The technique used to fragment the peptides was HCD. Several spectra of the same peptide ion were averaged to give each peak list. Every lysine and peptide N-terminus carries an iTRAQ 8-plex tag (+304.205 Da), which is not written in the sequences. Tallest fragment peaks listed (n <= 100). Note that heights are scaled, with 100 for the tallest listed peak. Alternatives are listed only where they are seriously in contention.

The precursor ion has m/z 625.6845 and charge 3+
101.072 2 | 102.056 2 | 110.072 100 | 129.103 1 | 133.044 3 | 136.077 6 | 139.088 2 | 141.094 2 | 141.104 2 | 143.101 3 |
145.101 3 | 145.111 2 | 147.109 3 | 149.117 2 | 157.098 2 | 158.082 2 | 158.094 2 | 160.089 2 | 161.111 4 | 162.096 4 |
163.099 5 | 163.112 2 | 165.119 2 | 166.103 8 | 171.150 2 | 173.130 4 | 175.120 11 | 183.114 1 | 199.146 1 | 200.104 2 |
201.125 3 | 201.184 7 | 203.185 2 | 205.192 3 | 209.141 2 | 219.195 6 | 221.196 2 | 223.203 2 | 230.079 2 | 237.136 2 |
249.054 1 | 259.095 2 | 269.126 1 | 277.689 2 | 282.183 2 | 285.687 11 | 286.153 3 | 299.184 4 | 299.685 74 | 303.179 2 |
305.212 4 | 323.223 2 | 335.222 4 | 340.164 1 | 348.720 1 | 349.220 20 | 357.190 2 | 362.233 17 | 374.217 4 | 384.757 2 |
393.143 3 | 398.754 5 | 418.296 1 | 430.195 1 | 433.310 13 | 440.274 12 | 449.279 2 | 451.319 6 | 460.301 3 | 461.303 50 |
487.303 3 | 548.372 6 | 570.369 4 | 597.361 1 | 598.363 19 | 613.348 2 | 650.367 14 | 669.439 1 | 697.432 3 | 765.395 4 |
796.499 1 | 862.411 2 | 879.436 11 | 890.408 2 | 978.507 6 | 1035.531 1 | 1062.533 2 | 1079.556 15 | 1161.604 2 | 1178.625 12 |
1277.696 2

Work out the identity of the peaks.
101.072 = immonium Q; 110.072 = immonium H; 136.077 = immonium Y; 158.094 = y1-NH3; 171.150 = internal-VV-CO; 173.130 = internal-VT-CO; 175.120 = y1; 183.114 = internal-VT-H2O; 199.146 = internal-VV; 200.104 = internal-AQ; 201.125 = internal-VT; 209.141 = internal-VH-CO; 230.079 = internal-ND; 237.136 = internal-VH; 286.153 = y2-NH3; 299.685 = b3 2+; 303.179 = y2; 305.212 = tag ion; 349.220 = b4 2+; 357.190 = y3-NH3; 362.233 = b1; 374.217 = y3; 393.143 = internal-NDY; 398.754 = b5 2+; 430.195 = internal-TVND; 433.310 = a2; 440.274 = b6-H2O 2+; 449.279 = b6 2+; 461.303 = b2; 487.303 = y4; 570.369 = a3; 598.363 = b3; 613.348 = b9 2+; 650.367 = y5; 669.439 = a4; 697.432 = b4; 765.395 = y6; 796.499 = b5; 862.411 = y7-NH3; 879.436 = y7; 978.507 = y8; 1062.533 = y9-NH3; 1079.556 = y9; 1161.604 = y10-NH3; 1178.625 = y10; 1277.696 = y11

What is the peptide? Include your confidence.
1. GVHVVTVNDYLAQR (99%)

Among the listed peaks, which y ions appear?
y1, y2, y3, y4, y5, y6, y7, y8, y9, y10 and y11.

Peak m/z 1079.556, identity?
The peak at m/z 1079.556 is y9: the last 9 residues (TVNDYLAQR), charge 1+.